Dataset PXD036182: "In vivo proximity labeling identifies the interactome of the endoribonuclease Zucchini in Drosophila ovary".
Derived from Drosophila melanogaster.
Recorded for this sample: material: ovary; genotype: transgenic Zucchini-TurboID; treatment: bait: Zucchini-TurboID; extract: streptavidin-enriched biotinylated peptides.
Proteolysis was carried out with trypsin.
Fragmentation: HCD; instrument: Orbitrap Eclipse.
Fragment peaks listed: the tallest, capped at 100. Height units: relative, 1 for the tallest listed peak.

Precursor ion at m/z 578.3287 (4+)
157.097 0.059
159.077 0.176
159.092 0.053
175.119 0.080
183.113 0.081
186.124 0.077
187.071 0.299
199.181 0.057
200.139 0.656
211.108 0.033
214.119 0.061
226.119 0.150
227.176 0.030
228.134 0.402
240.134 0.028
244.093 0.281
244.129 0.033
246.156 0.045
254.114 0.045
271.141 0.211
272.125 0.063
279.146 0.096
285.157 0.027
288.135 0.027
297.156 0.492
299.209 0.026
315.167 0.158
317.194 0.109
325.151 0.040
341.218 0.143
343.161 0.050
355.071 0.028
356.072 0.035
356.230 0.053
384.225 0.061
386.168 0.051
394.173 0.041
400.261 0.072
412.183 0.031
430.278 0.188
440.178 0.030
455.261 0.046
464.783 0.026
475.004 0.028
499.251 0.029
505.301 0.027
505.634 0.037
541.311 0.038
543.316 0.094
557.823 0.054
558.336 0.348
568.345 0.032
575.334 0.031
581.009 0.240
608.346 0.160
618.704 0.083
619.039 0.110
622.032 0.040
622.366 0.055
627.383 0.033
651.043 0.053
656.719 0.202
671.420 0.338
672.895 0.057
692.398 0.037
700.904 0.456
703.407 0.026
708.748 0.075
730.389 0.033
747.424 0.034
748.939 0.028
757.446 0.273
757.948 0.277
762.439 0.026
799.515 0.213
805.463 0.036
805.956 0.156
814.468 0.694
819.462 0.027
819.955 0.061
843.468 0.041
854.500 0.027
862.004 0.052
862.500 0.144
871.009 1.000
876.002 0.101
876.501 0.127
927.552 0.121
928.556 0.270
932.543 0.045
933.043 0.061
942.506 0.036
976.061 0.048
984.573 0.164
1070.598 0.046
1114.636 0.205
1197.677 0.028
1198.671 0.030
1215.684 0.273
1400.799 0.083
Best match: ADGVNILNLGKTWEKLQLAAR - 99%
Chemical formula: C103H172N30O30 | Precursor error: +0.1 ppm | Stretches of unproven order: A1-D2, G10-K11
Assigned peaks:
  175.119 y1
  246.156 y2
  317.194 y3
  430.278 y4
  558.336 y5
  671.420 y6
  799.515 y7
  400.261 y7^2
  928.556 y8
  464.783 y8^2
  1114.636 y9
  557.823 y9^2
  1215.684 y10
  608.346 y10^2
  1400.799 y12
  700.904 y12^2
  757.446 y13^2
  505.301 y13^3
  814.468 y14^2
  543.316 y14^3
  871.009 y15^2
  581.009 y15^3
  927.552 y16^2
  618.704 y16^3
  984.573 y17^2
  656.719 y17^3
  708.748 y19^3
  187.071 b2
  244.093 b3
  343.161 b4
  541.311 y5-NH3
  1197.677 y10-H2O
  692.398 y12-NH3^2
  748.939 y13-NH3^2
  805.463 y14-H2O^2
  805.956 y14-NH3^2
  862.004 y15-H2O^2
  862.500 y15-NH3^2
  976.061 y17-NH3^2
  325.151 b4-H2O
  440.178 b5-NH3
  159.077 a2
  315.167 a4
  157.097 int(GV)
  186.124 int(GK)
  199.181 int(IL-CO)
  200.139 int(NI-CO)
  214.119 int(VN)
  227.176 int(IL)
  228.134 int(NI)
  271.141 int(GVN)
  272.125 int(DGV)
  285.157 int(NLG)
  288.135 int(TW)
  299.209 int(LGK)
  341.218 int(NIL)
  384.225 int(GVNI)
  386.168 int(DGVN)
  455.261 int(NILN)
  159.092 imm. W
  505.634 y13^3 M+1
  619.039 y16^3 M+1
  757.948 y13^2 M+1
  1198.671 y10-H2O M+1